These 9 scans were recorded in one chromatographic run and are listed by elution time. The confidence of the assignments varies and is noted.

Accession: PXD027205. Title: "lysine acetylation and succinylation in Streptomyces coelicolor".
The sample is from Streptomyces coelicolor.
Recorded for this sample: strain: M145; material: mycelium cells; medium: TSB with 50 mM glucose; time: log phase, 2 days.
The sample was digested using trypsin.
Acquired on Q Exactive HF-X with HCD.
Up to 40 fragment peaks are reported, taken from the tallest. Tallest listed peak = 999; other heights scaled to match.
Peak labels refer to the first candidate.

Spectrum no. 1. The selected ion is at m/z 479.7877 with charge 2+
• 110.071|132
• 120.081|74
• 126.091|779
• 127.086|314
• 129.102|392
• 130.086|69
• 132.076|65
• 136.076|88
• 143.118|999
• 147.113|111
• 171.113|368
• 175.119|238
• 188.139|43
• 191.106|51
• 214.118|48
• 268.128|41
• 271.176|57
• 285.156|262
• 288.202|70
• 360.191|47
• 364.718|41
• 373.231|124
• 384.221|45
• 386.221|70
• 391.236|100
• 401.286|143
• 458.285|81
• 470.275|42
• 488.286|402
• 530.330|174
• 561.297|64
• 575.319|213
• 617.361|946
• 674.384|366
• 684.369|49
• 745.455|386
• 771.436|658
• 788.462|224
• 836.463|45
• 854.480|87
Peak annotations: 126.091 [immonium K(ac)-NH3] | 143.118 [a2] | 171.113 [b2] | 175.119 [y1] | 271.176 [y2-NH3] | 288.202 [y2] | 401.286 [y3] | 530.330 [y4] | 617.361 [y5]
Putative IDs: {"AVK(+42.01)SELLR isolated at M+1": 0.85}
Matched intensity: 44%; Bond coverage: 6 of 7; Measured neutral mass: 957.561 Da (M+1 peak)

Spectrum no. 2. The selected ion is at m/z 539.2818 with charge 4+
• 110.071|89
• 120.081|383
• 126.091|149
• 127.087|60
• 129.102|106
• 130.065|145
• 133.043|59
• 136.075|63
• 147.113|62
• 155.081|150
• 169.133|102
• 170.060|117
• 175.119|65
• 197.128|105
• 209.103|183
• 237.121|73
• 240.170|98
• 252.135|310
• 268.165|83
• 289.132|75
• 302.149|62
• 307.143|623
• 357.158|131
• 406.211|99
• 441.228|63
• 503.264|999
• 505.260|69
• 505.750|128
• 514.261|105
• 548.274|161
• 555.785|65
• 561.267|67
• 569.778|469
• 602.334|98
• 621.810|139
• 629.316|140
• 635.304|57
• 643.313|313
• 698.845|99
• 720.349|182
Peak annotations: 110.071 [immonium H] | 120.081 [immonium F] | 127.087 [int. PG-CO] | 129.102 [y1-H2O] | 133.043 [immonium C(cam)] | 147.113 [y1] | 155.081 [int. PG] | 169.133 [int. VP-CO] | 197.128 [int. VP] | 209.103 [b2] | 252.135 [y4^2] | 268.165 [int. PGL] | 289.132 [y2-H2O] | 302.149 [int. FPG] | 307.143 [y2] | 357.158 [int. PVC(+57.02)] | 406.211 [y3] | 441.228 [b7^2] | 503.264 [y4] | 505.750 [b8^2] | 561.267 [b9-NH3^2] | 569.778 [b9^2] | 602.334 [y5] | 643.313 [b10^2] | 720.349 [b12^2]
Putative IDs: {"AHHK(+43.01)HVQEQFPGLVPVC(+57.02)K": 0.80}
Measured neutral mass: 2153.098 Da

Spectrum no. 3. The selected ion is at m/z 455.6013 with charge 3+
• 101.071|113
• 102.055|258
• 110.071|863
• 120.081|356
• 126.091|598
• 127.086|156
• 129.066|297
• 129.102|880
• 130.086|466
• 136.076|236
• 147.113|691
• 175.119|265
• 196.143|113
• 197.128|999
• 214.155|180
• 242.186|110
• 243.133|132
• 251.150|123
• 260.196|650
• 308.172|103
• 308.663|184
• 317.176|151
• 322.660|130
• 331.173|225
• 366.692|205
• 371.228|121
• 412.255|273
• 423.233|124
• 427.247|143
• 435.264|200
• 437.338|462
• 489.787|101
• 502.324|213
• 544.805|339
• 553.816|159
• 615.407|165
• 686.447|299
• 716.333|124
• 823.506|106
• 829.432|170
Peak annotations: 101.071 [a1] | 102.055 [immonium E] | 110.071 [immonium H] | 126.091 [immonium K(ac)-NH3] | 129.102 [y1-H2O] | 130.086 [y1-NH3] | 147.113 [y1] | 214.155 [a2] | 242.186 [y2-H2O] | 243.133 [int. IE] | 260.196 [y2] | 308.172 [int. K(+42.01)H] | 331.173 [b5-NH3^2] | 366.692 [b6-NH3^2] | 371.228 [y3-H2O] | 412.255 [y7^2] | 423.233 [b7-NH3^2] | 502.324 [y4] | 615.407 [y5] | 686.447 [y6] | 823.506 [y7]
Putative IDs: {"QIEK(+42.01)HALLELK isolated at M+1": 0.80, "Q(+0.98)IEK(+42.01)HALLELK": 0.10}
Measured neutral mass: 1363.782 Da (M+1 peak)

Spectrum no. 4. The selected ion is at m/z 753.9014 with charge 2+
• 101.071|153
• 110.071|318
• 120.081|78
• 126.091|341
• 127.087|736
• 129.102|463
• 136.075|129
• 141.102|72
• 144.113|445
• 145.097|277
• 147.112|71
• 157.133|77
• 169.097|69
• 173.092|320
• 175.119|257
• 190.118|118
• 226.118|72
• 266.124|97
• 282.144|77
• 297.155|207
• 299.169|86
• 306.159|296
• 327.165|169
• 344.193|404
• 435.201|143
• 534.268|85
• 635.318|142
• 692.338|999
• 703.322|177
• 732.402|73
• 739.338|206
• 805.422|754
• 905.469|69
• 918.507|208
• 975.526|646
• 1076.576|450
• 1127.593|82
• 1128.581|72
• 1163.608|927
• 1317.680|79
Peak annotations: 126.091 [immonium K(ac)-NH3] | 145.097 [a2] | 173.092 [b2] | 175.119 [y1] | 306.159 [y2] | 435.201 [y3] | 534.268 [y4] | 635.318 [y5] | 692.338 [y6] | 805.422 [y7] | 918.507 [y8] | 975.526 [y9] | 1076.576 [y10] | 1163.608 [y11]
Putative IDs: {"TAK(+42.01)STGLIGTVEMR isolated at M+1": 0.90}
Matched intensity: 56%; Bond coverage: 12 of 13; Measured neutral mass: 1505.788 Da (M+1 peak)

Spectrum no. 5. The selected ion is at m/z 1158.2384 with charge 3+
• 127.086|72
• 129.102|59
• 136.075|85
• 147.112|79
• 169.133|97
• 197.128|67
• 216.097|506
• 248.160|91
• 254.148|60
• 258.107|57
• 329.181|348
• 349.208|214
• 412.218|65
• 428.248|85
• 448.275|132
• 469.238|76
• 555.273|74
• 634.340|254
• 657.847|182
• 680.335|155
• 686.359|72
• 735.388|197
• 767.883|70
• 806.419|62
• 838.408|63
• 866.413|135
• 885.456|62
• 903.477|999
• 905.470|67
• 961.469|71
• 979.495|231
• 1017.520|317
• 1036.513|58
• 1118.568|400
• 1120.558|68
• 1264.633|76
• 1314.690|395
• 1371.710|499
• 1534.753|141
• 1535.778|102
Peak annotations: 129.102 [y1-H2O] | 136.075 [immonium Y] | 147.112 [y1] | 169.133 [int. PV-CO] | 197.128 [int. PV] | 216.097 [b2] | 248.160 [y2] | 254.148 [int. GPV] | 258.107 [int. AEG] | 329.181 [b3] | 349.208 [y3] | 412.218 [int. PVTN] | 428.248 [b4] | 448.275 [y4] | 555.273 [int. PATGEV] | 634.340 [y6] | 657.847 [y13^2] | 680.335 [b6] | 686.359 [y14^2] | 735.388 [y7] | 767.883 [y15^2] | 806.419 [y8] | 838.408 [b16-NH3^2] | 866.413 [b7] | 885.456 [y9-H2O] | 903.477 [y9] | 979.495 [b8] | 1017.520 [y10] | 1036.513 [b9] | 1118.568 [y11] | 1314.690 [y13] | 1371.710 [y14]
Putative IDs: {"TNIVN(+0.98)HWIGGK(+42.01)TAEGASGTYGPVTNPATGEVTTK isolated at M+1": 0.90}
Matched intensity: 90%; Bond coverage: 20 of 33; Measured neutral mass: 3471.693 Da (M+1 peak)

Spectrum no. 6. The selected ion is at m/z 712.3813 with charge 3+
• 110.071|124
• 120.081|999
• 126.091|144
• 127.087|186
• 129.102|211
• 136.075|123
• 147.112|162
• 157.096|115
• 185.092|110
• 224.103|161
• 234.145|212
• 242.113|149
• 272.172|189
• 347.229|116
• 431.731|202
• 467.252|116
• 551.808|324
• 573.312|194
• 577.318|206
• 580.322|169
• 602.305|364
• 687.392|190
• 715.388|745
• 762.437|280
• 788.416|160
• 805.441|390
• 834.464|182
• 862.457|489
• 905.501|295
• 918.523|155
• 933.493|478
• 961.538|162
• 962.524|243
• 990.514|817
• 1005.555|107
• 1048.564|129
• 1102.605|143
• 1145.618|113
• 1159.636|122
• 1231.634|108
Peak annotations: 120.081 [immonium F] | 129.102 [y1-H2O] | 147.112 [y1] | 157.096 [int. GV] | 185.092 [int. PS] | 224.103 [int. GPS-H2O] | 234.145 [y2] | 242.113 [int. GPS] | 347.229 [y3] | 431.731 [b8^2] | 467.252 [b9^2] | 573.312 [y11^2] | 577.318 [y5] | 602.305 [b6] | 687.392 [a7] | 715.388 [b7] | 788.416 [y7-NH3] | 805.441 [y7] | 834.464 [a8] | 862.457 [b8] | 905.501 [a9] | 933.493 [b9] | 961.538 [y9] | 962.524 [a10] | 990.514 [b10] | 1048.564 [y10] | 1145.618 [y11]
Putative IDs: {"RPGGSFIFAGPSGVGK(+43.01)TELSK": 0.90}
Mass error: +2.3 ppm; Matched intensity: 78%; Bond coverage: 12 of 20; Measured neutral mass: 2134.122 Da

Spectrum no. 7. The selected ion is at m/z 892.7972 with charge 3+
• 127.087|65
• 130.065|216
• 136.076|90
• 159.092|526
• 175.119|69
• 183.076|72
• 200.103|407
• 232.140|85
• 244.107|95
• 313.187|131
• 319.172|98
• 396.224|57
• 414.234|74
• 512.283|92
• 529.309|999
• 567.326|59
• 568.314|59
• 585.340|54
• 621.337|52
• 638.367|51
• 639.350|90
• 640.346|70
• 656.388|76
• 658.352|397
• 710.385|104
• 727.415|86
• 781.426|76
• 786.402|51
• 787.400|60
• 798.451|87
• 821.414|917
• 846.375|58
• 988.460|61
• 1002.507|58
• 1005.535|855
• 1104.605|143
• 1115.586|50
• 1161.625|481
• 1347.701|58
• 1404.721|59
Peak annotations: 136.076 [immonium Y] | 159.092 [immonium W] | 175.119 [y1] | 183.076 [b2-NH3] | 200.103 [b2] | 232.140 [y2] | 244.107 [int. GW] | 313.187 [b3] | 319.172 [y3] | 396.224 [b4-H2O] | 414.234 [b4] | 512.283 [y5-NH3] | 529.309 [y5] | 567.326 [b5-H2O] | 568.314 [b5-NH3] | 585.340 [b5] | 638.367 [b6-H2O] | 639.350 [b6-NH3] | 640.346 [y6-H2O] | 658.352 [y6] | 710.385 [b7-NH3] | 727.415 [b7] | 781.426 [b8-NH3] | 798.451 [b8] | 821.414 [y7] | 1005.535 [y9] | 1104.605 [y10] | 1161.625 [y11] | 1347.701 [y12] | 1404.721 [y13]
Putative IDs: {"AQLTK(+43.01)AAATTQGSGWGVLAYEPLSGR": 0.90}
Mass error: +1.1 ppm; Matched intensity: 90%; Bond coverage: 17 of 25; Measured neutral mass: 2675.370 Da

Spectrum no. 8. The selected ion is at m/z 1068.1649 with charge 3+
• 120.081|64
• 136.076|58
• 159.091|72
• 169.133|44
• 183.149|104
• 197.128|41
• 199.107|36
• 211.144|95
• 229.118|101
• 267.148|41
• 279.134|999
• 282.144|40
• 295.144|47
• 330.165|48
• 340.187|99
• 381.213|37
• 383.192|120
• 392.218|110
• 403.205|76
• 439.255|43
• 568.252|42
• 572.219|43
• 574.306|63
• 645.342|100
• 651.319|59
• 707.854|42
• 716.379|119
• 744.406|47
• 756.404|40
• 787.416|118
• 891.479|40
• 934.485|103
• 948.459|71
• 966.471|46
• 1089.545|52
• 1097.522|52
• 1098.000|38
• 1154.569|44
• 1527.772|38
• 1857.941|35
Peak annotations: 120.081 [immonium F] | 136.076 [immonium Y] | 159.091 [immonium W] | 267.148 [a2] | 295.144 [b2] | 383.192 [int. PVGE] | 403.205 [y3] | 568.252 [b4] | 572.219 [int. PTEED] | 574.306 [y4] | 645.342 [y5] | 716.379 [y6] | 787.416 [y7] | 934.485 [y8] | 948.459 [b8-H2O] | 966.471 [b8] | 1154.569 [y10]
Putative IDs: {"FFWSPTTVPVGEPTEEDEGYFAAAK(+43.01)NNR": 0.40}
Measured neutral mass: 3201.473 Da

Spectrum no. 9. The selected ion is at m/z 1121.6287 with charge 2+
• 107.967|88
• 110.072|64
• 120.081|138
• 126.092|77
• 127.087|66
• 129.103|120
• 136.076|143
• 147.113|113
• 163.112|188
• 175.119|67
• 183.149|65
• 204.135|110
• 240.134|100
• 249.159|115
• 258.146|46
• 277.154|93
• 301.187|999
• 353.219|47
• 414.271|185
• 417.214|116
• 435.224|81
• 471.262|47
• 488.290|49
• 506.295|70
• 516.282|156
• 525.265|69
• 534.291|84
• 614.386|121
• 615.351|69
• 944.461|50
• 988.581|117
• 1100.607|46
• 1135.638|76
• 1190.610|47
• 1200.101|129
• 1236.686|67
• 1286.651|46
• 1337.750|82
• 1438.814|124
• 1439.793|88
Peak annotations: 120.081 [immonium F] | 126.092 [immonium K(ac)-NH3] | 129.103 [y1-H2O] | 136.076 [immonium Y] | 147.113 [y1] | 204.135 [y2] | 240.134 [int. GTV-H2O] | 249.159 [a2] | 258.146 [int. GTV] | 277.154 [b2] | 301.187 [y3] | 414.271 [y4] | 417.214 [b4-H2O] | 435.224 [b4] | 506.295 [a5] | 516.282 [b5-H2O] | 534.291 [b5] | 614.386 [y6] | 615.351 [b6-H2O] | 988.581 [y10] | 1135.638 [y11] | 1236.686 [y12] | 1337.750 [y13]
Putative IDs: {"YLGTVVK(+42.01)TTTFGAFVSLLPGK isolated at M+1": 0.99}
Matched intensity: 72%; Bond coverage: 12 of 20; Measured neutral mass: 2241.243 Da (M+1 peak)